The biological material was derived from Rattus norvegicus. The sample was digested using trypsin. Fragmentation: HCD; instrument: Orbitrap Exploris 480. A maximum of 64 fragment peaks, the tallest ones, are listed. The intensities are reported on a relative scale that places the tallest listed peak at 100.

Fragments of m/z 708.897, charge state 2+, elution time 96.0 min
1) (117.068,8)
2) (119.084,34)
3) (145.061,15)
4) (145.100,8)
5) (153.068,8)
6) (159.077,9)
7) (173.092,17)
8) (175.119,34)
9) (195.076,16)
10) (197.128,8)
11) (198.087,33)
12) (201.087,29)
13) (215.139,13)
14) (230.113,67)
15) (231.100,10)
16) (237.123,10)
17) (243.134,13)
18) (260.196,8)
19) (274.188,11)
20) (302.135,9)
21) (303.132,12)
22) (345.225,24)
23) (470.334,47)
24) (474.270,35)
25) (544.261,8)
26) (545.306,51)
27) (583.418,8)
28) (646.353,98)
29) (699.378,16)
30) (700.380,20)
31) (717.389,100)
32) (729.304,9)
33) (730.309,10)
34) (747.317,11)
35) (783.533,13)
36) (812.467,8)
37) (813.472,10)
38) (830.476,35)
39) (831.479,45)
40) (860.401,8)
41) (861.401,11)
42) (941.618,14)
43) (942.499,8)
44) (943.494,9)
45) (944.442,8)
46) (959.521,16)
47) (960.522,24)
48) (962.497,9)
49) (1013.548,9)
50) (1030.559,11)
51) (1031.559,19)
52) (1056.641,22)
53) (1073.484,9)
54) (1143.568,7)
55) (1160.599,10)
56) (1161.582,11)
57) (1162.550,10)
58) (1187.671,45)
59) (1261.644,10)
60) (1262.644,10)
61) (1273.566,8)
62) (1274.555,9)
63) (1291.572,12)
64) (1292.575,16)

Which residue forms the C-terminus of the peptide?
Lysine (K)

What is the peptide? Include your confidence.
TQMDGTSLLPILK (confidence 99%)

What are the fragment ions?
260.196 is y2; 470.334 is y4; 583.418 is y5; 783.533 is y7; 1187.671 is y11; 230.113 is b2; 700.380 is prec-NH3^2
Apparently also in the isolation window: GSASSDLELTEAELATAEAVR [z=3] - 145.061 is b2; 175.119 is y1; 274.188 is y2; 303.132 is b4; 345.225 is y3; 474.270 is y4; 545.306 is y5; 646.353 is y6; 717.389 is y7; 747.317 is b8; 830.476 is y8; 860.401 is b9; 959.521 is y9; 1030.559 is y10